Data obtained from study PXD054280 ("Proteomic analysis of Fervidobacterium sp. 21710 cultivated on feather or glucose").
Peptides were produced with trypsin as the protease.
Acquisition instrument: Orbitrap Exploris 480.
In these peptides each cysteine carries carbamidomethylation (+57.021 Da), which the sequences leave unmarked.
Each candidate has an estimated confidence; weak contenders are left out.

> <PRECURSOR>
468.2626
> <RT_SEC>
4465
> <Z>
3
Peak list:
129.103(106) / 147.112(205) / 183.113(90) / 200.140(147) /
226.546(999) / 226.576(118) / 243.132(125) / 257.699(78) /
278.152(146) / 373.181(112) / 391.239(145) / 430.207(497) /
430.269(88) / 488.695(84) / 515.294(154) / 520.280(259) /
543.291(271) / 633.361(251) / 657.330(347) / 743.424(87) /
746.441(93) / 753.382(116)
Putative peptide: RTDGLNLIELMK
Confidence: 99%
Other candidates: nothing close
Molecular formula: C60H107N17O19S; Precursor mass error: +0.7 ppm; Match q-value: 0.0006; Observed mass: 1401.766 Da
Annotated peaks: 430.207 is b4+ | 657.330 is b6+ | 543.291 is b5+ | 520.280 is y4+ | 633.361 is y5+ | 147.112 is y1+ | 515.294 is a5+ | 278.152 is y2+ | 391.239 is y3+ | 243.132 is internal IE | 753.382 is b7-NH3+ | 373.181 is b3+ | 129.103 is y1-H2O+ | 746.441 is y6+